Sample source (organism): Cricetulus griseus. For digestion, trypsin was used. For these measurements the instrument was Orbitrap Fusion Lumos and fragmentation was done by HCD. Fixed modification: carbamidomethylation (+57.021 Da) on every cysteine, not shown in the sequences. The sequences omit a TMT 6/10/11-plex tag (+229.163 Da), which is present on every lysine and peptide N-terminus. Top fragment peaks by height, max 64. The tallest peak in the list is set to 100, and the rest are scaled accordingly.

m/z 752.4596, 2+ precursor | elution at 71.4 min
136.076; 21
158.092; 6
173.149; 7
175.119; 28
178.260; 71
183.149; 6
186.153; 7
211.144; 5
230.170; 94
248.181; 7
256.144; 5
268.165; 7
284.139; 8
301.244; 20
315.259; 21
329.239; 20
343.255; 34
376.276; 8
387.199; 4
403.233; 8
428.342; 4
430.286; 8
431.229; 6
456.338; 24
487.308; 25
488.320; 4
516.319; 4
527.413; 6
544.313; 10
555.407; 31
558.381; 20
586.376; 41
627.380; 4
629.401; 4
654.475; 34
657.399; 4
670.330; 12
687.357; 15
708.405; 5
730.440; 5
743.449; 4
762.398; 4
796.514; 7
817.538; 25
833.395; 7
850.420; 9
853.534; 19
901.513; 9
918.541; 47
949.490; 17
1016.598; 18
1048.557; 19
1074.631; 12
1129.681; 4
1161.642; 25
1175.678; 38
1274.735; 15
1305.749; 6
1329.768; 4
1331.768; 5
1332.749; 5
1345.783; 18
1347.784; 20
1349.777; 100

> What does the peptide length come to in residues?
12 residues in total.

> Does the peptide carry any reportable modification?
No modification to report.

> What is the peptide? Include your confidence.
VTGVPLGYLLSR (0.99)

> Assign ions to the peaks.
ion	m/z
cleaved tag	230.17
y(8)	918.54
b(4)	586.38
y(11)	1175.68
y(1)	175.12
b(3)	487.31
immonium Y	136.08
a(1)	301.24
a(4)	558.38
b(1)	329.24
b(7)	853.53
b(8)	1016.60
y(10)	1074.63
PLGYL internal	544.31
y(8)-NH3	901.51
b(2)	430.29
b(6)	796.51
PLG internal	268.17
PLGY internal	431.23
y(1)-NH3	158.09
y(6)	708.41
parent-H2O++	743.45
y(4)	488.32
PLGYLL internal	657.40
b(9)	1129.68
Likely co-fragmented peptide: LLVVYPWTQR (2+), giving b(2) 456.34, b(3) 555.41, b(4) 654.48, y(5) 687.36, b(5) 817.54, y(6) 850.42, y(7) 949.49, y(8) 1048.56, y(9) 1161.64